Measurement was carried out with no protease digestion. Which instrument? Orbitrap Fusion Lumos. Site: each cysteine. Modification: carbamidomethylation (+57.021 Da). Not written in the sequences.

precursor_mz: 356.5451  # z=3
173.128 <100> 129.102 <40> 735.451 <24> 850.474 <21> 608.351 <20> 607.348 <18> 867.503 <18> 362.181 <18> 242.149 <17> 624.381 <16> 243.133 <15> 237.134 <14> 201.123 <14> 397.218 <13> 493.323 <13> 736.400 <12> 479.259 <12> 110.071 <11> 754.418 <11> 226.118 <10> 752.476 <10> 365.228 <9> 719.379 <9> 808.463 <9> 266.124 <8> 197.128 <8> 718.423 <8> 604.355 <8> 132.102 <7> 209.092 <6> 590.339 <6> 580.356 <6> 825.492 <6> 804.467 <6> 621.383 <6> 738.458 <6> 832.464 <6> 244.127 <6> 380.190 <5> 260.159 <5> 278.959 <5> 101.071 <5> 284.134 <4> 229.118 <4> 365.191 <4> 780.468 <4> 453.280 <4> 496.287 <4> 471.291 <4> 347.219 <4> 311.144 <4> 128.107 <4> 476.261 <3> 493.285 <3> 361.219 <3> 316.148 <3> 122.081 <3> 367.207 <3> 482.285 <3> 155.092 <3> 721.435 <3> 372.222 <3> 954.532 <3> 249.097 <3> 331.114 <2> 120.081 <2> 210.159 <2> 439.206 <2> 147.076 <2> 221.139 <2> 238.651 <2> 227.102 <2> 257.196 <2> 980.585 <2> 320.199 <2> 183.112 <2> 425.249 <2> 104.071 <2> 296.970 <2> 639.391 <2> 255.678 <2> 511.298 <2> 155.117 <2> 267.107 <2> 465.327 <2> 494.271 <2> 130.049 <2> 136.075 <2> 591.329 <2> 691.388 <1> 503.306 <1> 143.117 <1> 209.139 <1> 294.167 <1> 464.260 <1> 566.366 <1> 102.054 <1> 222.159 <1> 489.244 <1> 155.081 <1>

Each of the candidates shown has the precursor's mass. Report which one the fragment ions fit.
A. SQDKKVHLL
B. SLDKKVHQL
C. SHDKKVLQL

SLDKKVHQL, option B. The matched b and y ions number 2 for A, 11 for B and 4 for C.

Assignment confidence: 99%
What each peak is: 101.071: imm(Q), 110.071: imm(H), 132.102: y1, 173.128: a2, 183.112: b2-H2O, 201.123: b2, 209.139: internal-VH-CO, 229.118: internal-LD, 237.134: internal-VH, 242.149: y2-H2O, 243.133: y2-NH3, 244.127: internal-DK, 257.196: internal-KK, 260.159: y2, 266.124: internal-HQ, 316.148: b3, 365.191: internal-VHQ, 365.228: internal-KVH, 372.222: internal-DKK, 380.190: y3-NH3, 397.218: y3, 425.249: y7-H2O^2, 471.291: internal-DKKV, 479.259: y4-NH3, 482.285: y8-NH3^2, 493.285: internal-KVHQ, 493.323: internal-KKVH, 496.287: y4, 607.348: y5-NH3, 624.381: y5, 735.451: y6-NH3, 752.476: y6, 780.468: a7, 808.463: b7, 850.474: y7-NH3, 867.503: y7, 980.585: y8